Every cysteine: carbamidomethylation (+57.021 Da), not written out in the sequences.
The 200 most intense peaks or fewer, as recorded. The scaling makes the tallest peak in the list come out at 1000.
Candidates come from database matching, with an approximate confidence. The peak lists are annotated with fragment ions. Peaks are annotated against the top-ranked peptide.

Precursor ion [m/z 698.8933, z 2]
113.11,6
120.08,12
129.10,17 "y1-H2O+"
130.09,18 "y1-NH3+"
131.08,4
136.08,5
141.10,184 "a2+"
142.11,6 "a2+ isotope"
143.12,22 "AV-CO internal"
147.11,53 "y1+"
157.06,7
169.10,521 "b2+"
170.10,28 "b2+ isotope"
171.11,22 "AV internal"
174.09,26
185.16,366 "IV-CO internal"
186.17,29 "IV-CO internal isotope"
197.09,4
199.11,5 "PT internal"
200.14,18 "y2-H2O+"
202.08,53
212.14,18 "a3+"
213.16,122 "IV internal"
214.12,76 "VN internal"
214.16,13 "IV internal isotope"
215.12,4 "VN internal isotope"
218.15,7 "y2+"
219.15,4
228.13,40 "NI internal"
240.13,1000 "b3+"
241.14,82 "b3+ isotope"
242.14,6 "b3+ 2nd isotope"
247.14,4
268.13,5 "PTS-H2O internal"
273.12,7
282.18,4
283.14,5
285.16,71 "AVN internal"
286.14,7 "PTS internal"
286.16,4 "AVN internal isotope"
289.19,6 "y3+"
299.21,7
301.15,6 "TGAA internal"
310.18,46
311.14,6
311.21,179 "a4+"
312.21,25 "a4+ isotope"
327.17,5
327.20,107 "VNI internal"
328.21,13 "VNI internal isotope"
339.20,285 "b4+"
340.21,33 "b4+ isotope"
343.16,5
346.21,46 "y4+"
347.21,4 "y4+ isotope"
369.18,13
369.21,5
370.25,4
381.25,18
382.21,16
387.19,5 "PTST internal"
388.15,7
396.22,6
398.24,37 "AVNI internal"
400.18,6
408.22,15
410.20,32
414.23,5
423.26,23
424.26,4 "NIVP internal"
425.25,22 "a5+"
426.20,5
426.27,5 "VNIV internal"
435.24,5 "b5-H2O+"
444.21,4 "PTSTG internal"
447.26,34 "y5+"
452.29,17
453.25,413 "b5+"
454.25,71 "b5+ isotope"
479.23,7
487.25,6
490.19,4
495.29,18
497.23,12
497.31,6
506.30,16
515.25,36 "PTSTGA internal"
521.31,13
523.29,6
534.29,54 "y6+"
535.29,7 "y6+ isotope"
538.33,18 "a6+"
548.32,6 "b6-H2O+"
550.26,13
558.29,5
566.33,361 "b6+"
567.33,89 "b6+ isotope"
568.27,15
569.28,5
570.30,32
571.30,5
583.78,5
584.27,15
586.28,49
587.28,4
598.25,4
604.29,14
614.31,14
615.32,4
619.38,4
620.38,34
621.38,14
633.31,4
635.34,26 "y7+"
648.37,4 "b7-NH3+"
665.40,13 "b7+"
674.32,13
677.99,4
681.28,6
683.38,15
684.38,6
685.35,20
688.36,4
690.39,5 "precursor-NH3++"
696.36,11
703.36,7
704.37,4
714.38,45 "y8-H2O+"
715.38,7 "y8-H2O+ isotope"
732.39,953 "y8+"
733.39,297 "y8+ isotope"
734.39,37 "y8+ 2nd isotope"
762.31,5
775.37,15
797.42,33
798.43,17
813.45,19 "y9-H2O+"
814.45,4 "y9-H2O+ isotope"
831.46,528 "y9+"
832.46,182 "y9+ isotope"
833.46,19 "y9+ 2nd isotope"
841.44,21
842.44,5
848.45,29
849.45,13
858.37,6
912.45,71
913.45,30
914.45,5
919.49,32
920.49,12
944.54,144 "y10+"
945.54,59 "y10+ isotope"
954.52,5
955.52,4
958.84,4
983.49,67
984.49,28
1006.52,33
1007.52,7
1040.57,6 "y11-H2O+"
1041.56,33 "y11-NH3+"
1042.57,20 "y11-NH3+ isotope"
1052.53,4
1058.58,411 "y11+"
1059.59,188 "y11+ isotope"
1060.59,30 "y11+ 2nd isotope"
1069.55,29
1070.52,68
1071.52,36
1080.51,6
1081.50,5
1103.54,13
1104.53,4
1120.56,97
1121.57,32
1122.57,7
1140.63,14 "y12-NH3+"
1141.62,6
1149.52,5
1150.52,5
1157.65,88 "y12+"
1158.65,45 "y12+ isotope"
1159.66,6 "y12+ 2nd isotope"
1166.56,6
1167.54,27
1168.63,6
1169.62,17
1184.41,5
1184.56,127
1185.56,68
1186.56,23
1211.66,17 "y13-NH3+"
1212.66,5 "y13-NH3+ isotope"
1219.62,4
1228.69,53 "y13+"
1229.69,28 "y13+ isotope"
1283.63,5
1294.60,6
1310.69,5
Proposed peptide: [+26.0157]-AAAVNIVPTSTGAAK
Confidence in the match: high
Modifications: an acetaldehyde adduct on the N-terminus
Share of listed intensity explained: 81%
Bonds covered: 13 of 14
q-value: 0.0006
Protein match: Glyceraldehyde-3-phosphate dehydrogenase 2 (gap2, P80505)
Order not fixed by the main ion series: A1-A2

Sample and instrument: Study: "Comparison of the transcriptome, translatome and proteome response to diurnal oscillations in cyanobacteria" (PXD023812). Taxon: Synechocystis sp. PCC 6803 substr. GT-I. Recorded for this sample: strain: PCC 6803 substrain GT-I; material: cells; medium: BG-11; setting: turbidostat photobioreactor, artificial day-night light regime, 7% CO2. Digestion: trypsin. The peptide ions were fragmented by HCD; the mass spectrometer was Q Exactive HF.